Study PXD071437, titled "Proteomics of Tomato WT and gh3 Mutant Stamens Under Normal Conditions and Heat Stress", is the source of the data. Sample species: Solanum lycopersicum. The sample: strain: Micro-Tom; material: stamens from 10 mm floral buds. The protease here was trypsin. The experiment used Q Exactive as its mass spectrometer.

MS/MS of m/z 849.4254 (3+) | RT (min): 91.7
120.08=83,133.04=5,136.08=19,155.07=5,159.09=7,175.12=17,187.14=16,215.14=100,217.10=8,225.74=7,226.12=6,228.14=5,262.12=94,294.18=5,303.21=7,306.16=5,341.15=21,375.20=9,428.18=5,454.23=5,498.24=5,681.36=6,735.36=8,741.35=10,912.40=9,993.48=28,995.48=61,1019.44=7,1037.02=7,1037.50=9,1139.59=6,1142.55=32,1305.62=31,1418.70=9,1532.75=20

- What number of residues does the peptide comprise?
  22 amino acid residues.

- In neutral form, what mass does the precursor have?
  From (m/z − 1.00728) × 3 we get 2545.254 Da.

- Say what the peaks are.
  {"Imm-F": 120.08, "Imm-Y": 136.08, "y1": 175.12, "internal PGA": 226.12, "internal NI": 228.14, "b2": 262.12, "y2": 303.21, "internal PGAD": 341.15, "b3": 375.20, "internal PGADI": 454.23, "y8(2+)": 498.24, "y6": 735.36, "y17(2+)": 993.48, "y8": 995.48, "y18(2+)": 1037.02, "y9": 1142.55, "y10": 1305.62, "y11": 1418.70, "y12": 1532.75}

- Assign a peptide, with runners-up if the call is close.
  FNIVSPGADINLYFPYSESEKR, confident

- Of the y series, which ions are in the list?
  y1, y2, y6, y8, y9, y10, y11, y12, y17 and y18.

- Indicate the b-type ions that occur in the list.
  b2 and b3.

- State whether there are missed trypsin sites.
  Uncut after K21; total 1.